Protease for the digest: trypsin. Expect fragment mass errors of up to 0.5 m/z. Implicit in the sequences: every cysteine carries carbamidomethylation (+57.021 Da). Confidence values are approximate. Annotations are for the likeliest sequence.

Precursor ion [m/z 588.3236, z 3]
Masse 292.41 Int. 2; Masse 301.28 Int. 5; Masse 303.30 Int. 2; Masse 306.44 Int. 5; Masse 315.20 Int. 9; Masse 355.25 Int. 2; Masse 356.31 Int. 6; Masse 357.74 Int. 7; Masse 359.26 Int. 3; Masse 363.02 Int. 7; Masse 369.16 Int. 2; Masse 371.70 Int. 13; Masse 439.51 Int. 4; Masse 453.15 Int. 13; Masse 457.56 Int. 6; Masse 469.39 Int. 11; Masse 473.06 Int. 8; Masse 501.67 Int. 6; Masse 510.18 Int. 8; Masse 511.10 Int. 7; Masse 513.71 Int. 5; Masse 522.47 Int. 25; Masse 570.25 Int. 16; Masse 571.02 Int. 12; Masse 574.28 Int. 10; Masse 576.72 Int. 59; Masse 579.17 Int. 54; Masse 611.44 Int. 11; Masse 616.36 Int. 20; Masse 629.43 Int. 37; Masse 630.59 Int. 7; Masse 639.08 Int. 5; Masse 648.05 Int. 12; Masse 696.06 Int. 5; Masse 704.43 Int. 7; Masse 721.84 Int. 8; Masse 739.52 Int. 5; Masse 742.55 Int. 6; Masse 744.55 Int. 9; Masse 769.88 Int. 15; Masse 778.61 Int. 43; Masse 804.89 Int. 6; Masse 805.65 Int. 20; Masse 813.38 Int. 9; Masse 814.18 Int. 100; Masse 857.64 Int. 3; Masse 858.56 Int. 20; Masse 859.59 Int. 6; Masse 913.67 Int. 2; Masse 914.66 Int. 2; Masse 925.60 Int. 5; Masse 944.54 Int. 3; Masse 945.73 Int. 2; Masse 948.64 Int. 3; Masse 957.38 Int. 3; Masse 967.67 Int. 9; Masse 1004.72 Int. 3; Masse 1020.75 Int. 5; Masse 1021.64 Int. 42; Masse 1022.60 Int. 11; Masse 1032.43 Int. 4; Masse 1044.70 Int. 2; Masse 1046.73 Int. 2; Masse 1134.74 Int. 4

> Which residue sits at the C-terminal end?
Residue: lysine (K).

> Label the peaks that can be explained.
303.30 is b3-H2O; 315.20 is b6++; 356.31 is y3; 371.70 is b7++; 453.15 is b8++; 469.39 is y4; 510.18 is b9++; 574.28 is b10++; 611.44 is b6-H2O; 616.36 is y5; 629.43 is b6; 630.59 is b6 M+1; 648.05 is b11++; 704.43 is b12++; 721.84 is y12++; 742.55 is b7; 744.55 is y6; 778.61 is y13++; 814.18 is y14++; 858.56 is y7; 859.59 is y7 M+1; 1021.64 is y8; 1022.60 is y8 M+1; 1134.74 is y9

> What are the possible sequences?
{"K(+8.01)ALGNHIYNQFINSK(+8.01)": "confident"}

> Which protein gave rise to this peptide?
Glutamine synthetase (glnA, P0A040), residues 409 to 423 (shared; other genes: 3).

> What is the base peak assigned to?
m/z 814.18 = y14++; the last 14 residues (ALGNHIYNQFINSK), charge 2+.

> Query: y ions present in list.
y3, y4, y5, y6, y7, y8, y9, y12, y13 and y14.

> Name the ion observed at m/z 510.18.
You are looking at b9++ at m/z 510.18, which corresponds to the first 9 residues (KALGNHIYN), charge 2+.